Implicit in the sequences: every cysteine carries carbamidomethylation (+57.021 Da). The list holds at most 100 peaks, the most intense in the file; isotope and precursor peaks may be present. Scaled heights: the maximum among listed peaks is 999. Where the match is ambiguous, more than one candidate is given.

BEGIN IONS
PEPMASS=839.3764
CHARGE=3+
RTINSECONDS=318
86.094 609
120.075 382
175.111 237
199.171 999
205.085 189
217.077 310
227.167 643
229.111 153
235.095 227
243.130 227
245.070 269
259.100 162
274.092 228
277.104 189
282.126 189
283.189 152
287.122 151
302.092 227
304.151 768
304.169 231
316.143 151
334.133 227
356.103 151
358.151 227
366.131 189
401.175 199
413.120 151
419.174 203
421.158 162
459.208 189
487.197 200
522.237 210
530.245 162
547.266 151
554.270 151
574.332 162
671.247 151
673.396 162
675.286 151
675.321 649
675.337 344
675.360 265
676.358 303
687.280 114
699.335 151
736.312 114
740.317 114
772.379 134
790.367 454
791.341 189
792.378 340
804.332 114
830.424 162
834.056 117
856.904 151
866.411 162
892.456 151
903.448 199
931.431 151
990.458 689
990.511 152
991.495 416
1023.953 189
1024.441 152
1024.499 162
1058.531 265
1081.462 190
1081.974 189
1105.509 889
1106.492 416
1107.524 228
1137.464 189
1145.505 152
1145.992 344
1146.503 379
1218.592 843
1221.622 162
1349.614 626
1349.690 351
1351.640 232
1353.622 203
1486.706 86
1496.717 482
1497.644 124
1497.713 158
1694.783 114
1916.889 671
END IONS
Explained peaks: 1105.51 y_10, 1218.59 y_11, 1916.89 y_17, 675.32 y_12 2+, 227.17 b_2, 1349.61 y_12, 86.09 Imm-L/I, 1496.72 y_13, 790.37 y_7, 1146.50 y_20 2+ 2nd isotope, 675.34 y_6, 1145.99 y_20 2+ isotope, 792.38 y_14 2+, 304.17 y_2, 419.17 y_3, 487.20 int LEDE, 401.18 y_3-H2O, 903.45 y_8, 530.25 y_4-NH3, 1497.71 y_13 isotope, 990.51 y_9, 1145.51 y_20 2+, 547.27 y_4, 856.90 y_15 2+, 772.38 y_7-H2O, 740.32 y_13-NH3 2+, 1694.78 y_15-H2O
Top hit: LLEDEGFESFMIDSLDGAKDER (99%)
PTMs: none | Elemental formula: C108H166N26O41S | Precursor error: -13.9 ppm | Backbone bonds with an ion: 15 of 21 | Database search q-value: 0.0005 | Residues the ladder does not order: E3-E5, G6-F7, G17-A18, E21-R22

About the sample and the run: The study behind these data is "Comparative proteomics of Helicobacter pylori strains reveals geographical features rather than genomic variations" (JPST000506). The protease used was trypsin.